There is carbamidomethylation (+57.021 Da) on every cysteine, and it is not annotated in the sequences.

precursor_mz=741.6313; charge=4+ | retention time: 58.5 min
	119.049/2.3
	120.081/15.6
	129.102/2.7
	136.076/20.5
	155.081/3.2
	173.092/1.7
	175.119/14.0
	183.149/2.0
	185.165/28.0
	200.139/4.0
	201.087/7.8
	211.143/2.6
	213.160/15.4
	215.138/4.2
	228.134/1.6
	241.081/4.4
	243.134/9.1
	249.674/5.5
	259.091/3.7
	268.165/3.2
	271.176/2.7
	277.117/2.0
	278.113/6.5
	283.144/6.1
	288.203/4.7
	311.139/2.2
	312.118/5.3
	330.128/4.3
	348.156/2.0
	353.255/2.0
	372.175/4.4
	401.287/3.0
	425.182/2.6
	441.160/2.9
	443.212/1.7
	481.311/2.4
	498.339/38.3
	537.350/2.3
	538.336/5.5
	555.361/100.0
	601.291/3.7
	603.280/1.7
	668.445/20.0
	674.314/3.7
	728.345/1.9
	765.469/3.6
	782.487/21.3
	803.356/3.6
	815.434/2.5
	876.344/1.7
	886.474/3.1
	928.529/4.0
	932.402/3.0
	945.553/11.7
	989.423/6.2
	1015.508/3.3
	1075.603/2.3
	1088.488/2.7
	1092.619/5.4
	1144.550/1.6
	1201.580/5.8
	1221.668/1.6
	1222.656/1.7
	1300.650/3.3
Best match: LVLDKDMAEEGVLEEAEFYNIGPLIR
Confidence: 99%
PTMs: none
Theoretical neutral mass: 2962.4998 Da
Precursor mass error: -1.2 ppm
Backbone bonds with an ion: 17 of 25
Protein: BTB/POZ domain-containing protein KCTD17 (KCTD17, Q8N5Z5)
Protein positions: 90-115
Organism: Homo sapiens
Precursor neutral mass: 2962.496 Da
Marked peaks:
mz,ion
555.361,y5
498.339,y4
185.165,a2
782.487,y7
136.076,Y immonium
668.445,y6
120.081,F immonium
213.160,b2
175.119,y1
945.553,y8
243.134,int LE
201.087,int AE
278.113,int YN
283.144,int FY-CO
1201.580,b11
538.336,y5-NH3
249.674,y4++
1092.619,y9
312.118,int AEE-H2O
288.203,y2
241.081,int EE-H2O
372.175,int LEE
330.128,int AEE
215.138,int LE-CO
200.139,int NI-CO
928.529,y8-NH3
259.091,int EE
601.291,b11++
1300.650,b12
1015.508,b9
155.081,int GP
268.165,int IGP
886.474,b8
401.287,y3
271.176,y2-NH3
425.182,int FYN
211.143,int PL
815.434,b7
481.311,y4-NH3
311.139,int FY
183.149,int PL-CO
348.156,int AEF
277.117,int EF
173.092,int AE-CO
443.212,int LEEA
228.134,int NI
1221.668,y10
1144.550,b10

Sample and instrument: organism=Homo sapiens. The protein sample was treated with trypsin for digestion. For these spectra the fragmentation method was HCD.